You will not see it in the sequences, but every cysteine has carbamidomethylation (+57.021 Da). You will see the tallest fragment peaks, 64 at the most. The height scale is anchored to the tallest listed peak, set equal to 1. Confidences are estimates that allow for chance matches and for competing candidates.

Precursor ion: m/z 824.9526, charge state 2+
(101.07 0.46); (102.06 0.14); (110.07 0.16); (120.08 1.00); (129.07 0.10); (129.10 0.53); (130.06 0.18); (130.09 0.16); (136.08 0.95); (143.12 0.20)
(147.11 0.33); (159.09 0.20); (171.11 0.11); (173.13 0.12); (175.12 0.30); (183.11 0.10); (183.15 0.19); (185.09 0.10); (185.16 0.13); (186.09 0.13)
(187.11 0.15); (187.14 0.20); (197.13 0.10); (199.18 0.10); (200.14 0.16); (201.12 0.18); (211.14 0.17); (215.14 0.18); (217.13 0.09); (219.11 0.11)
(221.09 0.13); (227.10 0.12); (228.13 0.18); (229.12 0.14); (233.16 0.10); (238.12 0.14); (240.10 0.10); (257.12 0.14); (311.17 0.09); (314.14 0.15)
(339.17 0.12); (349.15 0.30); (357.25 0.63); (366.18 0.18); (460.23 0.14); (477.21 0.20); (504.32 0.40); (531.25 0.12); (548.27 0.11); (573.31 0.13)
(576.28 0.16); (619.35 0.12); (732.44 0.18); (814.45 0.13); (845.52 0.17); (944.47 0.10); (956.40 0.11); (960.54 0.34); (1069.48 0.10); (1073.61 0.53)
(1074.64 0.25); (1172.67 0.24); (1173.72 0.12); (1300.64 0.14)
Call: YGQQVIDILDFPIK (99%)
Modified residues: none; Elemental formula: C78H121N17O22; Monoisotopic mass: 1647.8872 Da; Mass error: +2.1 ppm; Explained intensity: 62%; Neutral mass: 1647.891 Da; Order taken from the database: Y1-G2, P12-I13
Annotation:
(101.07 0.46) (imm(Q)); (102.06 0.14) (unassigned); (110.07 0.16) (unassigned); (120.08 1.00) (imm(F)); (129.07 0.10) (unassigned); (129.10 0.53) (y1-H2O+); (130.06 0.18) (unassigned); (130.09 0.16) (y1-NH3+); (136.08 0.95) (imm(Y)); (143.12 0.20) (unassigned)
(147.11 0.33) (y1+); (159.09 0.20) (unassigned); (171.11 0.11) (unassigned); (173.13 0.12) (unassigned); (175.12 0.30) (unassigned); (183.11 0.10) (unassigned); (183.15 0.19) (internal PI-CO); (185.09 0.10) (unassigned); (185.16 0.13) (unassigned); (186.09 0.13) (internal GQ)
(187.11 0.15) (unassigned); (187.14 0.20) (unassigned); (197.13 0.10) (unassigned); (199.18 0.10) (unassigned); (200.14 0.16) (internal QV-CO); (201.12 0.18) (internal ID-CO); (211.14 0.17) (internal PI); (215.14 0.18) (unassigned); (217.13 0.09) (unassigned); (219.11 0.11) (unassigned)
(221.09 0.13) (b2+); (227.10 0.12) (unassigned); (228.13 0.18) (internal QV); (229.12 0.14) (internal ID); (233.16 0.10) (unassigned); (238.12 0.14) (unassigned); (240.10 0.10) (unassigned); (257.12 0.14) (internal QQ); (311.17 0.09) (unassigned); (314.14 0.15) (internal GQQ)
(339.17 0.12) (unassigned); (349.15 0.30) (b3+); (357.25 0.63) (y3+); (366.18 0.18) (unassigned); (460.23 0.14) (unassigned); (477.21 0.20) (b4+); (504.32 0.40) (y4+); (531.25 0.12) (unassigned); (548.27 0.11) (unassigned); (573.31 0.13) (unassigned)
(576.28 0.16) (b5+); (619.35 0.12) (y5+); (732.44 0.18) (y6+); (814.45 0.13) (unassigned); (845.52 0.17) (y7+); (944.47 0.10) (unassigned); (956.40 0.11) (unassigned); (960.54 0.34) (y8+); (1069.48 0.10) (unassigned); (1073.61 0.53) (y9+)
(1074.64 0.25) (unassigned); (1172.67 0.24) (y10+); (1173.72 0.12) (unassigned); (1300.64 0.14) (unassigned)

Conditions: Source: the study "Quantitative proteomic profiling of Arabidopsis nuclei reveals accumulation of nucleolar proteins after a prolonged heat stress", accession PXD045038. Sample origin: Arabidopsis thaliana. The study asks how heat stress changes the nuclear proteome of Arabidopsis seedlings. Nuclei were isolated from 15-day-old Col-0 seedlings at 22 °C, after 37 °C for 4 h or 24 h, and after 24 h recovery at 22 °C, with three biological replicates each, and analysed by label-free quantification. Protein digestion was performed with trypsin. Instrument: Q Exactive Plus.